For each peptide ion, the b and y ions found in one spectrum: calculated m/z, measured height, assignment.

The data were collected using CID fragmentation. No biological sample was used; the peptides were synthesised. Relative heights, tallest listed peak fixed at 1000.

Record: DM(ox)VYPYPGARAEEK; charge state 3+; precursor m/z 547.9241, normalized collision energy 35
[263.070, 237] b2,
[276.155, 27] y2,
[352.190, 1] y6^2,
[362.138, 198] b3,
[380.701, 2] y7^2,
[405.198, 1] y3,
[429.227, 82] y8^2,
[476.235, 3] y4,
[510.759, 25] y9^2,
[525.201, 99] b4,
[559.285, 692] y10^2,
[619.287, 2] b11^2,
[622.254, 3] b5,
[640.817, 652] y11^2,
[683.808, 26] b12^2,
[690.351, 1000] y12^2,
[703.373, 1] y6,
[748.330, 7] b13^2,
[760.395, 3] y7,
[785.317, 6] b6,
[857.448, 57] y8,
[882.370, 1] b7,
[939.392, 1] b8,
[1010.429, 1] b9,
[1020.511, 2] y9,
[1117.564, 3] y10,
[1237.567, 1] b11

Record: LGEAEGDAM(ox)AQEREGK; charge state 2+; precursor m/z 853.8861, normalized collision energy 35
[300.155, 43] b3,
[333.177, 18] y3,
[371.193, 62] b4,
[489.278, 281] y4,
[500.235, 86] b5,
[518.248, 52] y9^2,
[557.257, 32] b6,
[575.761, 27] y10^2,
[604.272, 84] y11^2,
[618.321, 254] y5,
[668.794, 109] y12^2,
[672.284, 769] b7,
[687.801, 20] b13^2,
[704.312, 526] y13^2,
[743.321, 103] b8,
[746.379, 222] y6,
[752.323, 81] b14^2,
[768.833, 188] y14^2,
[780.833, 93] b15^2,
[797.344, 198] y15^2,
[817.416, 400] y7,
[890.356, 53] b9,
[961.393, 61] b10,
[964.452, 204] y8,
[1035.489, 1000] y9,
[1089.452, 74] b11,
[1150.516, 145] y10,
[1207.537, 601] y11,
[1218.494, 109] b12,
[1336.580, 130] y12,
[1374.595, 57] b13,
[1407.617, 37] y13,
[1503.638, 192] b14,
[1536.659, 3] y14,
[1560.659, 34] b15,
[1593.681, 1] y15

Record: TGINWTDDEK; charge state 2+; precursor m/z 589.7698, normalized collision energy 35
[272.160, 132] b3,
[276.155, 153] y2,
[304.132, 2] y5^2,
[386.203, 114] b4,
[391.182, 106] y3,
[397.172, 7] y6^2,
[454.193, 28] y7^2,
[506.209, 156] y4,
[510.735, 217] y8^2,
[539.246, 30] y9^2,
[572.283, 281] b5,
[607.257, 467] y5,
[673.330, 37] b6,
[788.357, 109] b7,
[793.336, 511] y6,
[903.384, 265] b8,
[907.379, 1000] y7,
[1020.463, 84] y8,
[1032.427, 32] b9,
[1077.485, 30] y9

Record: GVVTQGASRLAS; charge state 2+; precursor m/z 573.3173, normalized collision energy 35
[157.097, 1] b2,
[177.087, 8] y2,
[256.166, 6] b3,
[290.171, 9] y3,
[331.185, 1] y7^2,
[357.213, 9] b4,
[395.214, 1] y8^2,
[428.735, 196] b9^2,
[446.272, 20] y4,
[485.272, 274] b5,
[485.277, 274] b10^2,
[495.272, 9] y10^2,
[520.796, 1000] b11^2,
[533.304, 14] y5,
[542.293, 6] b6,
[544.807, 1] y11^2,
[604.341, 5] y6,
[613.330, 10] b7,
[661.363, 31] y7,
[700.362, 10] b8,
[789.421, 8] y8,
[856.464, 69] b9,
[890.469, 13] y9,
[969.548, 81] b10,
[989.537, 2] y10,
[1040.585, 3] b11

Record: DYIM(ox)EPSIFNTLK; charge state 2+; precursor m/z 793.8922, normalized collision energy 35
[260.197, 12] y2,
[279.098, 71] b2,
[361.245, 18] y3,
[368.224, 1] y6^2,
[392.182, 106] b3,
[411.740, 1] y7^2,
[460.266, 7] y8^2,
[475.287, 72] y4,
[524.787, 1] y9^2,
[539.217, 165] b4,
[622.356, 207] y5,
[654.847, 299] y11^2,
[668.260, 338] b5,
[735.440, 26] y6,
[736.379, 23] y12^2,
[765.312, 17] b6,
[822.472, 34] y7,
[852.344, 11] b7,
[919.525, 1000] y8,
[965.428, 101] b8,
[1048.567, 429] y9,
[1112.497, 63] b9,
[1195.603, 352] y10,
[1226.540, 21] b10,
[1308.687, 17] y11,
[1327.588, 19] b11,
[1440.672, 36] b12,
[1471.750, 1] y12

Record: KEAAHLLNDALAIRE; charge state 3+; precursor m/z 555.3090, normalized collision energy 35
[165.095, 1] b3^2,
[209.126, 4] y3^2,
[244.645, 5] y4^2,
[258.145, 17] b2,
[269.143, 73] b5^2,
[301.187, 45] y5^2,
[304.162, 106] y2,
[325.685, 183] b6^2,
[329.182, 9] b3,
[336.706, 7] y6^2,
[382.227, 334] b7^2,
[394.219, 5] y7^2,
[400.219, 25] b4,
[417.246, 290] y3,
[439.248, 142] b8^2,
[451.241, 15] y8^2,
[488.283, 1000] y4,
[496.762, 366] b9^2,
[507.783, 33] y9^2,
[532.280, 577] b10^2,
[537.278, 277] b5,
[564.325, 16] y10^2,
[588.822, 340] b11^2,
[601.367, 719] y5,
[624.341, 198] b12^2,
[632.854, 118] y11^2,
[650.362, 159] b6,
[668.373, 21] y12^2,
[672.404, 395] y6,
[680.883, 50] b13^2,
[703.891, 82] y13^2,
[763.446, 74] b7,
[768.412, 288] y14^2,
[787.431, 227] y7,
[877.489, 18] b8,
[901.474, 457] y8,
[992.516, 12] b9,
[1014.558, 101] y9,
[1063.553, 28] b10,
[1127.642, 20] y10,
[1176.637, 1] b11,
[1247.674, 1] b12,
[1264.701, 1] y11

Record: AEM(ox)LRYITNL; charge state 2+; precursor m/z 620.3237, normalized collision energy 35
[201.087, 18] b2,
[246.145, 163] y2,
[347.193, 387] y3,
[348.122, 89] b3,
[390.224, 10] y6^2,
[390.689, 10] b6^2,
[447.231, 76] b7^2,
[460.277, 56] y4,
[461.206, 64] b4,
[497.755, 124] b8^2,
[520.284, 77] y8^2,
[554.776, 517] b9^2,
[617.308, 1] b5,
[779.441, 91] y6,
[780.371, 140] b6,
[892.525, 75] y7,
[893.455, 1000] b7,
[994.503, 456] b8,
[1039.560, 46] y8,
[1108.546, 40] b9

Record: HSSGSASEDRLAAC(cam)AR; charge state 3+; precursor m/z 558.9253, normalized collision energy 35
[175.119, 32] y1,
[185.079, 13] b4^2,
[225.098, 91] b2,
[239.116, 5] y4^2,
[246.156, 60] y2,
[264.114, 6] b6^2,
[274.634, 11] y5^2,
[307.630, 7] b7^2,
[312.130, 19] b3,
[369.152, 13] b4,
[372.151, 19] b8^2,
[406.187, 9] y3,
[409.227, 265] y7^2,
[429.665, 52] b9^2,
[456.184, 43] b5,
[466.740, 476] y8^2,
[477.224, 66] y4,
[507.715, 46] b10^2,
[527.221, 124] b6,
[531.261, 143] y9^2,
[548.261, 77] y5,
[564.257, 11] b11^2,
[574.777, 29] y10^2,
[599.776, 30] b12^2,
[610.296, 33] y11^2,
[614.253, 31] b7,
[635.295, 21] b13^2,
[653.812, 61] y12^2,
[661.345, 44] y6,
[682.323, 228] y13^2,
[715.310, 35] b14^2,
[725.839, 669] y14^2,
[743.295, 71] b8,
[750.828, 39] b15^2,
[769.355, 1000] y15^2,
[817.446, 23] y7,
[858.322, 45] b9,
[932.473, 10] y8,
[1014.424, 2] b10,
[1061.516, 2] y9,
[1127.508, 1] b11

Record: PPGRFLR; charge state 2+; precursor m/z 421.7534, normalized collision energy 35
[175.119, 326] y1,
[195.113, 29] b2,
[204.621, 4] b4^2,
[252.134, 7] b3,
[278.156, 7] b5^2,
[288.203, 44] y2,
[296.190, 14] y4^2,
[324.701, 292] y5^2,
[334.698, 37] b6^2,
[373.227, 1000] y6^2,
[408.235, 72] b4,
[435.271, 111] y3,
[555.304, 46] b5,
[591.373, 17] y4,
[648.394, 84] y5,
[668.388, 365] b6,
[745.447, 132] y6

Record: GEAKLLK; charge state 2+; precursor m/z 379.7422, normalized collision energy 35
[147.113, 983] y1,
[187.071, 550] b2,
[250.147, 74] b5^2,
[251.192, 71] y4^2,
[258.108, 91] b3,
[260.197, 384] y2,
[286.710, 709] y5^2,
[306.689, 24] b6^2,
[351.231, 518] y6^2,
[373.281, 663] y3,
[386.203, 53] b4,
[499.287, 395] b5,
[501.376, 157] y4,
[572.413, 944] y5,
[612.372, 1000] b6,
[701.456, 19] y6